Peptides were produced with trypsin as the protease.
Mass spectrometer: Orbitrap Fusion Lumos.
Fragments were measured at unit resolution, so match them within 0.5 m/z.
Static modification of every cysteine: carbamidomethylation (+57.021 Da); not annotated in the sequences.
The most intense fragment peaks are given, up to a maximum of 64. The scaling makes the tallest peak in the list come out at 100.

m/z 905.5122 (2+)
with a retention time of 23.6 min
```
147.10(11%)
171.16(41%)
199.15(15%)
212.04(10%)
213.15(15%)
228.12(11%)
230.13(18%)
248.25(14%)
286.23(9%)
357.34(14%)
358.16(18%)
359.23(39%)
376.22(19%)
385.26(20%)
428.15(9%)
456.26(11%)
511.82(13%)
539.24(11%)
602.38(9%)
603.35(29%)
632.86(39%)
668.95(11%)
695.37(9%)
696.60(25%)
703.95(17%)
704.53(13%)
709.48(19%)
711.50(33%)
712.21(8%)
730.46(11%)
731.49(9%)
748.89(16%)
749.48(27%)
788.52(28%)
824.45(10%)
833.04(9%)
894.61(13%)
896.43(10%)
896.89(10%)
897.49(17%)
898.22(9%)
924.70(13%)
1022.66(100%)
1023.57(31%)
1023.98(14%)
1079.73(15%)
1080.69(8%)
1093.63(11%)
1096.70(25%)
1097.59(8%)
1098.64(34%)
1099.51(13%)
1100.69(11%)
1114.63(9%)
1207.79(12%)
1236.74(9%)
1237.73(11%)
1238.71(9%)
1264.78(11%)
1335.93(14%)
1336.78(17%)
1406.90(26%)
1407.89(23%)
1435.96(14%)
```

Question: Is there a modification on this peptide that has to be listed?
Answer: No modifications to list.

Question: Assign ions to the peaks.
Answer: y1 at 147.10, a2 at 171.16, b2 at 199.15, y2 at 248.25, a3 at 286.23, y3-NH3 at 359.23, y3 at 376.22, a5 at 456.26, b10 2+ at 511.82, y6 at 603.35, b13 2+ at 632.86, b7 at 711.50, y7 at 731.49, y15 2+ at 748.89, y8 at 788.52, prec-H2O 2+ at 896.43, b10 at 1022.66, b10 M+1 at 1023.57, b11 at 1079.73, b11 M+1 at 1080.69, b12 at 1207.79, a13 at 1236.74, y12-H2O at 1237.73, b13 at 1264.78

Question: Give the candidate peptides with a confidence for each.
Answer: VVDGLARPVDGKGAVQTK, 0.99

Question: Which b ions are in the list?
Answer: b2, b7, b10, b11, b12 and b13.

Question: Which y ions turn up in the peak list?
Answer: y1, y2, y3, y6, y7, y8 and y15.